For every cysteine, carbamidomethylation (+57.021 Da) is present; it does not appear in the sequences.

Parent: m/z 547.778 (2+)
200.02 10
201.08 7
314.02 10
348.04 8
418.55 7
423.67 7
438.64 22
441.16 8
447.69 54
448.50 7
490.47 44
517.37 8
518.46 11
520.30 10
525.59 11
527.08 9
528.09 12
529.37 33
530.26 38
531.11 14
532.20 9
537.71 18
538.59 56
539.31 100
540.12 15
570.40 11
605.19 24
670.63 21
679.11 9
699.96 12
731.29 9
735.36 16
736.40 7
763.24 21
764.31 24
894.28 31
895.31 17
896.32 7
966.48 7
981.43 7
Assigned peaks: 348.04 (y3 +NSK) | 518.46 (y5 +AV) | 605.19 (y6 +S) | 763.24 (y8 +GT) | 894.28 (y9 +M) | 447.69 (y9 2+) | 981.43 (y10 +S) | 490.47 (b5) | 314.02 (b3-H2O) | 538.59 (precursor-H2O 2+) | 895.31 (y9 M+1)
Candidate sequences:
  ISMGTSAVNSK, probability 0.99
Mods: none
Theoretical neutral mass: 1093.5438 Da
Bond coverage: 6 of 10
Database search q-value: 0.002
Residues whose order the peaks leave open: G4-T5, A7-V8, N9-K11

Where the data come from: Untargeted LC-MS runs of samples labelled Opuntia (prickly pear cactus), in two groups coded E and EndoR that were acquired on different occasions. Enzymatic digestion was performed using trypsin. Tandem mass spectra were obtained by CID. Fragment m/z values are accurate only to about 0.5.